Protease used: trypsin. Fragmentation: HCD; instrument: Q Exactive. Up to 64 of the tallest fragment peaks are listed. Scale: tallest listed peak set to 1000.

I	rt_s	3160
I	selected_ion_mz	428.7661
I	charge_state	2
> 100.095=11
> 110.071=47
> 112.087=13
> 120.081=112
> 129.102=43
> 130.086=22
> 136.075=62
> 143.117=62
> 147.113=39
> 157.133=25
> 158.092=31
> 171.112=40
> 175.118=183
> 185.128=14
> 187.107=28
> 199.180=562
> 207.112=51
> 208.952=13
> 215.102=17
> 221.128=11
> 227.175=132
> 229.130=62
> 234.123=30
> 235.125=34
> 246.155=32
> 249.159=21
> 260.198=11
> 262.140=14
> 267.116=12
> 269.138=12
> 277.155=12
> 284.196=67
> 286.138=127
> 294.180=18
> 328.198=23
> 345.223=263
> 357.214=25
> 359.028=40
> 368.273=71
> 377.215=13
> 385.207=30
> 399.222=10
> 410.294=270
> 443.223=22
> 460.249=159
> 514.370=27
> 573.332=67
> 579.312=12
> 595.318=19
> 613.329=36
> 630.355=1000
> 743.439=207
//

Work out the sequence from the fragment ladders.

For the precursor at m/z 428.7661 in charge state 2+, the neutral mass is 855.518 Da.

y series (read from the C-terminus; start 19.018, water plus a proton):
y1 175.118: +156.100 = R
y2 246.155: +71.037 = A
y3 345.223: +99.068 = V
y4 460.249: +115.026 = D
y5 573.332: +113.083 = L/I
y6 630.355: +57.023 = G
y7 743.439: +113.084 = L/I
End of the y ladder to MH+: 113.09 = L/I

b ions: N-terminus first, starting mass one proton (1.007):
b2 227.175: +226.168 = a mass that would fit L/I + L/I
b3 284.196: +57.021 = G

The assignment is LLGIDVAR, and calculation gives its mass as 855.518 Da. The steps do not tell L from I, so the letters chosen there are not shown by the ladders.

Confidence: high
Annotated peaks:
mz,ion
112.087,R-NH3 immonium
143.117,int(LG-CO)
158.092,y1-NH3
171.112,int(LG)
175.118,y1
187.107,int(DV-CO)
199.180,a2
215.102,int(DV)
227.175,b2
229.130,y2-NH3
246.155,y2
284.196,b3
286.138,int(GID)
328.198,y3-NH3
345.223,y3
385.207,int(GIDV)
399.222,int(LGID)
443.223,y4-NH3
460.249,y4
573.332,y5
613.329,y6-NH3
630.355,y6
743.439,y7